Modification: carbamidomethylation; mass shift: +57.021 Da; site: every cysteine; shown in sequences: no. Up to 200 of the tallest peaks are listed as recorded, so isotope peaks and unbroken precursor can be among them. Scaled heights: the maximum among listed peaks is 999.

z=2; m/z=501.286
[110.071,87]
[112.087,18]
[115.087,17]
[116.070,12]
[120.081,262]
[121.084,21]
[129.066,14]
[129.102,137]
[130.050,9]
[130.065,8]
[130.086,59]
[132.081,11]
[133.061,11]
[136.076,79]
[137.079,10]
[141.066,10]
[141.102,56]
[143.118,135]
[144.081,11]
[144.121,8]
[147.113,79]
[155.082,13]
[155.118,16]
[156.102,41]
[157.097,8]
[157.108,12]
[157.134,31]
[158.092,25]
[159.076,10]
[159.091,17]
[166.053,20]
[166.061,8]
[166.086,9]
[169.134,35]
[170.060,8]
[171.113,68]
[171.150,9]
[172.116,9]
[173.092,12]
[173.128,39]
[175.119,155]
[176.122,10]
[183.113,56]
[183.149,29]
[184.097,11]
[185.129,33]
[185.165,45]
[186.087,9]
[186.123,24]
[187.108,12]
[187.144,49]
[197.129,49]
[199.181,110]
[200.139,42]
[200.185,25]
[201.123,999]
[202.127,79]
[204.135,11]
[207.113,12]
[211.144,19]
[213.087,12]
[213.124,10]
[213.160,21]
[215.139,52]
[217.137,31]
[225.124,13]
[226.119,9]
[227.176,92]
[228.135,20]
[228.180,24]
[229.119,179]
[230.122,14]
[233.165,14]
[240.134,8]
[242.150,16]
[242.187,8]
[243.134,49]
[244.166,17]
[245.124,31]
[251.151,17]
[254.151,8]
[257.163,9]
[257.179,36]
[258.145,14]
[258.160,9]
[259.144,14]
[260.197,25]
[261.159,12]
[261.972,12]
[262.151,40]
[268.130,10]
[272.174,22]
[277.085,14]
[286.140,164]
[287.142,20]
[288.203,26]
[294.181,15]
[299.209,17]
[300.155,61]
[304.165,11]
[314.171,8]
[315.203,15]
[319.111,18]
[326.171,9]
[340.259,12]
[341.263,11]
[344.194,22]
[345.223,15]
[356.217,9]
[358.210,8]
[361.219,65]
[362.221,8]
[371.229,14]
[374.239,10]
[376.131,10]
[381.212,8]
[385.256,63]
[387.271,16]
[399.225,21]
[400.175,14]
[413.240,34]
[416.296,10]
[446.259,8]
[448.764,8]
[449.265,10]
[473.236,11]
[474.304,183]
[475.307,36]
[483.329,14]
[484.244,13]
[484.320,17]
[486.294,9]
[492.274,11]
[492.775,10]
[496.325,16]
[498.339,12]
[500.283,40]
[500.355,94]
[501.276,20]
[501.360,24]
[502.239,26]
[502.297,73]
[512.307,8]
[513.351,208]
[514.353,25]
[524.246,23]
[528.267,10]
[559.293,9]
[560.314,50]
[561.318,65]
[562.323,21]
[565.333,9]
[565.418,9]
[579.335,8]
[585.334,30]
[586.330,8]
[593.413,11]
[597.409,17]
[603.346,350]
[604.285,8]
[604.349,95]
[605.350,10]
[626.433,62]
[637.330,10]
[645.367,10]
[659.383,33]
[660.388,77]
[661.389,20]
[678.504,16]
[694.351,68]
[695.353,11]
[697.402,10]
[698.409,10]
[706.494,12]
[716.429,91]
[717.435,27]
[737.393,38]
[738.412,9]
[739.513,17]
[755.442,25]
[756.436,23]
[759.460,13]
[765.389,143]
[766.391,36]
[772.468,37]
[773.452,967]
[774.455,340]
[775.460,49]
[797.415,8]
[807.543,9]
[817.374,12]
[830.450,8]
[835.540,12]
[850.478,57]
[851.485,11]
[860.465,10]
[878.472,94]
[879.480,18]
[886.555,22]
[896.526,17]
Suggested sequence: DIGLEIVSR, probability 99%
Modified residues: none; Elemental formula: C43H76N12O15; Calculated mass: 1000.5553 Da; Backbone bonds with an ion: 7 of 8; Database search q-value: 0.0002; Taxon: Dehalobacter restrictus; Precursor neutral mass: 1000.557 Da
Fragment assignments:
m/z 112.087: Imm-R-NH3
m/z 143.118: int IG-CO
m/z 144.121: int IG-CO isotope
m/z 157.108: y1-H2O
m/z 158.092: y1-NH3
m/z 171.113: int IG
m/z 172.116: int IG isotope
m/z 175.119: y1
m/z 176.122: y1 isotope
m/z 185.165: int IV-CO
m/z 187.108: int VS
m/z 201.123: a2
m/z 202.127: a2 isotope
m/z 213.160: int IV
m/z 215.139: int LE-CO
m/z 225.124: int LE-H2O
m/z 229.119: b2
m/z 230.122: b2 isotope
m/z 243.134: int LE
m/z 245.124: y2-NH3
m/z 258.145: a3
m/z 262.151: y2
m/z 268.130: b3-H2O
m/z 286.140: b3
m/z 287.142: b3 isotope
m/z 300.155: int GLE
m/z 344.194: y3-NH3
m/z 356.217: int LEI
m/z 361.219: y3
m/z 362.221: y3 isotope
m/z 371.229: a4
m/z 381.212: b4-H2O
m/z 399.225: b4
m/z 413.240: int IGLE
m/z 474.304: y4
m/z 475.307: y4 isotope
m/z 528.267: b5
m/z 585.334: y5-H2O
m/z 603.346: y5
m/z 604.349: y5 isotope
m/z 605.350: y5 2nd isotope
m/z 716.429: y6
m/z 717.435: y6 isotope
m/z 755.442: y7-H2O
m/z 773.452: y7
m/z 774.455: y7 isotope
m/z 775.460: y7 2nd isotope

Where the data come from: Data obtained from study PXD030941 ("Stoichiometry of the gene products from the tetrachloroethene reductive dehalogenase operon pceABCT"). The biological source of the sample is Dehalobacter restrictus. Cell-free extracts and soluble and membrane fractions from cultures grown on H2 with tetrachloroethene were analysed by discovery shotgun proteomics. These runs guided peptide selection for a targeted, heavy-peptide quantification. Digestion of the proteins employed trypsin. Which instrument and fragmentation? Orbitrap Exploris 480 and HCD.